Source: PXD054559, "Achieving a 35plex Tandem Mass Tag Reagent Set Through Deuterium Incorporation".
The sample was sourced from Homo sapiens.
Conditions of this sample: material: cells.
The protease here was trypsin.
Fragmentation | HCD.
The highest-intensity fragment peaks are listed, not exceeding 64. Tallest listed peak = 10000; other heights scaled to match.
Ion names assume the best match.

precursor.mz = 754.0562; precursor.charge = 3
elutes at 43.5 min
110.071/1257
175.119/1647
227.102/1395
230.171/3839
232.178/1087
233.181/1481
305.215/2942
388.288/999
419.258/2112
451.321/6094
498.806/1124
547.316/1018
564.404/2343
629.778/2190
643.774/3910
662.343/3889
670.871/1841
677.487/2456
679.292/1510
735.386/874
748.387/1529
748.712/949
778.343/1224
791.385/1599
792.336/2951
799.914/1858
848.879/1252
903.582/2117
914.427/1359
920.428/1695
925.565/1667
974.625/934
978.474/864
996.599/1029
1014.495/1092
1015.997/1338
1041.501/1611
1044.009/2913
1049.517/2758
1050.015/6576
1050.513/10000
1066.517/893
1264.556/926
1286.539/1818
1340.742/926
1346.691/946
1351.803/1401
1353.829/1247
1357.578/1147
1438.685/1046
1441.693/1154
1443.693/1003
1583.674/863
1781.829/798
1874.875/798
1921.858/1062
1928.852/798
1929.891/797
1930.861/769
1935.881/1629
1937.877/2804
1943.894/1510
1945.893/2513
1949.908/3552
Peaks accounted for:
m/z 451.321: y1
m/z 564.404: y2
m/z 677.487: y3
m/z 903.582: y5
m/z 974.625: y6
m/z 1340.742: y9
m/z 670.871: y9²⁺
m/z 735.386: y10²⁺
m/z 799.914: y11²⁺
m/z 419.258: b1
m/z 547.316: b2
m/z 662.343: b3
m/z 791.385: b4
m/z 920.428: b5
m/z 1286.539: b8
m/z 1357.578: b9
m/z 1583.674: b11
m/z 748.387: precursor-NH3³⁺
m/z 305.215: tag ion
Sequences that fit: {"[TMTpro]-NQDEESQEAPELLK[TMTpro] with a sodium ion in place of a proton (+21.982 Da) (unlocalised)": "probable, 90%"}
Protein match: ATP-binding cassette sub-family F member 1 (ABCF1, Q8NE71)
Precursor neutral mass: 2259.147 Da